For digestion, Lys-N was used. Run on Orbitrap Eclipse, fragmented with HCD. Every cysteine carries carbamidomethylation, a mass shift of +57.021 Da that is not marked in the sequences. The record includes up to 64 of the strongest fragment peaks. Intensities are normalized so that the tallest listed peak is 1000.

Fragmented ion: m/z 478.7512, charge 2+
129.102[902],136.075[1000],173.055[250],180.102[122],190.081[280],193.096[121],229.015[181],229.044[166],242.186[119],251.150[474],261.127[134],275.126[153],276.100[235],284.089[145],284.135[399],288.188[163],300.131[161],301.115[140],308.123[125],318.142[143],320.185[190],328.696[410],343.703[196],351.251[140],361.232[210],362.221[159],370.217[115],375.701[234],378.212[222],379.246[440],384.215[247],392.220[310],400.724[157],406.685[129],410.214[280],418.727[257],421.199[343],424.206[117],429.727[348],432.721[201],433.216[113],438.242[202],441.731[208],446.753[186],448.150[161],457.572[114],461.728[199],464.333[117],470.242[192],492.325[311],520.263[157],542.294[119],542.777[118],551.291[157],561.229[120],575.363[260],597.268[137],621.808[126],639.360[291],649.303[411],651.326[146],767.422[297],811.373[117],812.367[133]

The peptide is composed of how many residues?
The peptide is 8 residues long.

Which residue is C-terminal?
G, that is, glycine.

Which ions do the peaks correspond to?
190.08 is y2 +NG | 318.14 is y3 +Q | 242.19 is b2 +KI | 379.25 is b3 +H | 492.33 is b4 +L | 639.36 is b5 +M[Oxidation] | 320.19 is b5^2 | 767.42 is b6 +Q | 384.22 is b6^2 | 173.06 is y2-NH3 | 300.13 is y3-H2O | 301.12 is y3-NH3 | 448.15 is y4-NH3 | 561.23 is y5-NH3 | 811.37 is y7-NH3 | 361.23 is b3-H2O | 362.22 is b3-NH3 | 575.36 is b5-CH4SO | 375.70 is b6-NH3^2 | 432.72 is b7-NH3^2 | 351.25 is a3 | 464.33 is a4 | 446.75 is precursor-CH4SO^2 | 470.24 is precursor-NH3^2

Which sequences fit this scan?
#1 KIHLM[Oxidation]QNG | near certain

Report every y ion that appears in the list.
y2 and y3.

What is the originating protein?
Synaptotagmin-1 (SYT1, P21579), residues 314 to 321 (other genes whose proteins hold it: 1).